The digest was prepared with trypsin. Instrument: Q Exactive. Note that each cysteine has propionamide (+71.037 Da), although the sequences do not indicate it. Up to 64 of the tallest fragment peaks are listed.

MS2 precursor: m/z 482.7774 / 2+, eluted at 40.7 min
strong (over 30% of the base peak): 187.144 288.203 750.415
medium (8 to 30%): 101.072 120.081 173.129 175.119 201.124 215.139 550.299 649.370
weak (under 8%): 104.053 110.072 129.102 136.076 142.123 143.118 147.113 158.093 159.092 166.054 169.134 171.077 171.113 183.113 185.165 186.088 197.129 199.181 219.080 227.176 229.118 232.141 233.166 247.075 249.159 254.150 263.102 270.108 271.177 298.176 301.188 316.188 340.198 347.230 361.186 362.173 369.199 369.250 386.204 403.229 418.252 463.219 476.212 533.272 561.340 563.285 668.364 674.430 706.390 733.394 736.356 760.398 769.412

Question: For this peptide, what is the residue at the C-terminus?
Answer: Arginine, written R.

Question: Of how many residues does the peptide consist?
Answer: 8 residues in total.

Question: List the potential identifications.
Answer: TITVFDLR - firm, 99%

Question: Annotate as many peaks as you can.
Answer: 120.081 = imm F | 158.093 = y(1)-NH3 | 173.129 = int. TV-CO | 175.119 = y(1) | 183.113 = int. TV-H2O | 187.144 = a(2) | 197.129 = b(2)-H2O | 201.124 = int. TV | 215.139 = b(2) | 229.118 = int. DL | 263.102 = int. FD | 271.177 = y(2)-NH3 | 288.203 = y(2) | 298.176 = b(3)-H2O | 316.188 = b(3) | 362.173 = int. VFD | 386.204 = y(3)-NH3 | 403.229 = y(3) | 463.219 = int. TVFD | 533.272 = y(4)-NH3 | 550.299 = y(4) | 649.370 = y(5) | 733.394 = y(6)-NH3 | 750.415 = y(6)

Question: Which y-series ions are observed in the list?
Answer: y1, y2, y3, y4, y5 and y6.